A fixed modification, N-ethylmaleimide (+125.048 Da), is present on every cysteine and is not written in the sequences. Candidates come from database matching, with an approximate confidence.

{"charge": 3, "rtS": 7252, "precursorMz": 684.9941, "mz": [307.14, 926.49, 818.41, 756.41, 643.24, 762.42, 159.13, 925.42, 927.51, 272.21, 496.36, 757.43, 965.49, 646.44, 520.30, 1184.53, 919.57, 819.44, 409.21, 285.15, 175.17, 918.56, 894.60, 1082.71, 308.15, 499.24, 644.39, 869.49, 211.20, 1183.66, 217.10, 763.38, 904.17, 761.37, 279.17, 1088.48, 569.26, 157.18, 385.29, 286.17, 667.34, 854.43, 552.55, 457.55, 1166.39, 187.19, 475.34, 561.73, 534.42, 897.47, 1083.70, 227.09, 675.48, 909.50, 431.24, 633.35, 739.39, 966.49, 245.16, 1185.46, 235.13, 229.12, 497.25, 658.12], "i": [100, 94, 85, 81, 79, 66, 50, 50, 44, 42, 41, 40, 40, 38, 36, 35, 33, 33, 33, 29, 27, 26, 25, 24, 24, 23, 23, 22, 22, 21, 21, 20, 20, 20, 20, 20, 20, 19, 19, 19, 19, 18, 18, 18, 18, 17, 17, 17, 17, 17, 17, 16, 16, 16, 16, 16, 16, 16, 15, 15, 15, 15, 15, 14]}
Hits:
- FHDFLGDSWGILFSHPR plus a sodium ion in place of a proton (+21.982 Da), site not determined - 90%
Measured neutral mass: 2051.960 Da
Peaks accounted for: 926.49: y8, 756.41: y6, 643.24: y5, 159.13: imm W, 927.51: y8 isotope, 272.21: y2, 496.36: y4, 757.43: y6 isotope, 1184.53: b10, 409.21: y3, 285.15: b2, 175.17: y1, 644.39: y5 isotope, 869.49: y7, 569.26: b4, 157.18: y1-H2O, 854.43: b7, 909.50: y8-NH3, 739.39: b6 or y6-NH3, 1185.46: b10 isotope, 497.25: y4 isotope, 658.12: y11++

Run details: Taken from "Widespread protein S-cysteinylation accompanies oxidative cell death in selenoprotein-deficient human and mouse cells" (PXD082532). The study covers Homo sapiens and Mus musculus. Sample details: extract: in-gel tryptic digest. Protein digestion was performed with trypsin. The measurements used Orbitrap Fusion Lumos as the mass spectrometer and HCD for fragmentation. Fragment m/z values are accurate only to about 0.5.